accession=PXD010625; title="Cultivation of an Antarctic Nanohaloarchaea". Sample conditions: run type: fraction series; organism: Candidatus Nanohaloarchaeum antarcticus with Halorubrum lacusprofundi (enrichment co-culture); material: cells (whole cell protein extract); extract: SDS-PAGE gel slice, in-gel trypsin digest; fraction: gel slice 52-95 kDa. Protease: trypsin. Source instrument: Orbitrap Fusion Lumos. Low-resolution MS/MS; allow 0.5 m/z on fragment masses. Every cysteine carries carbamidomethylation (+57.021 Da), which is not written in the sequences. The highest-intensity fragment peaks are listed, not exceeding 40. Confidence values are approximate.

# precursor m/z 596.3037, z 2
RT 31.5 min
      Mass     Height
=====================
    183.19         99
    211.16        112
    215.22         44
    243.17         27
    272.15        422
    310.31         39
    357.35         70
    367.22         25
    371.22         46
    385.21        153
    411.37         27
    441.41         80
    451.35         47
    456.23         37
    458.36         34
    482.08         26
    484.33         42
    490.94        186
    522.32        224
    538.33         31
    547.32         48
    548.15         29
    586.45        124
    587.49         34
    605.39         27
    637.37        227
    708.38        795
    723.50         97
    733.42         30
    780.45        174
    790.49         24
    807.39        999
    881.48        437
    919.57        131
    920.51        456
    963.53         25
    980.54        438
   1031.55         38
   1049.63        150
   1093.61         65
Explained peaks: y3 = 451.35 | y4 = 522.32 | y5 = 637.37 | y6 = 708.38 | y7 = 807.39 | y8 = 920.51 | y9 = 1049.63 | b3 = 272.15 | b4 = 385.21 | b5 = 484.33 | y5-H2O++ = 310.31 | y7-NH3 = 790.49 | y9-H2O = 1031.55 | b4-H2O = 367.22 | b6-NH3 = 538.33 | b8-H2O = 723.50 | a4 = 357.35 | a5 = 456.23
Possible peptides:
1. AAEIVADAFER [near certain]
Modifications: none
Precursor error: -0.3 ppm
Observed mass: 1190.593 Da